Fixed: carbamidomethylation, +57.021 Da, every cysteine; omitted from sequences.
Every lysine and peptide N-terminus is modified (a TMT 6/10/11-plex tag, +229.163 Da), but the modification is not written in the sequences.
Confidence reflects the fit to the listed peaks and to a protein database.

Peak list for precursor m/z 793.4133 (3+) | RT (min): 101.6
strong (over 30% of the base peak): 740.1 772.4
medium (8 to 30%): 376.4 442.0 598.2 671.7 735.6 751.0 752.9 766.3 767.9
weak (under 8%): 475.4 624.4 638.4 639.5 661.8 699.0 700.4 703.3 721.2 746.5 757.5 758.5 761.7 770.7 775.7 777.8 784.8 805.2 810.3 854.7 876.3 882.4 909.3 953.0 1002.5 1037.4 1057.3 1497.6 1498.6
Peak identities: 376.4 [y1], 624.4 [y3], 661.8 [y9^2], 784.8 [b5], 598.2 [b9^2], 735.6 [b12^2], 671.7 [b10^2 or b4]
Candidates:
1. VVQDLSGEHM[+15.9949]GAVWTM[+15.9949]K (confidence 0.99)
Calculated mass: 2377.2176 Da | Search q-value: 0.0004 | Protein match: WD repeat-containing protein 44 (WDR44, Q5JSH3) | Location: 502-518 | Species: Homo sapiens | Order taken from the database: V1-L5, S6-E8, M10-A12, V13-W14, T15-M16

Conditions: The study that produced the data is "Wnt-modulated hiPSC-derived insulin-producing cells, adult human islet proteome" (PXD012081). Taxon: Homo sapiens. Experimental condition: run type: fraction series; material: hiPSC-derived pancreatic endocrine cells and adult pancreatic islets (mixed in TMT pool); extract: basic pH reversed-phase peptide fraction. Proteins were digested with trypsin. Which instrument and fragmentation? Orbitrap Fusion and CID. Fragments were measured at unit resolution, so match them within 0.5 m/z.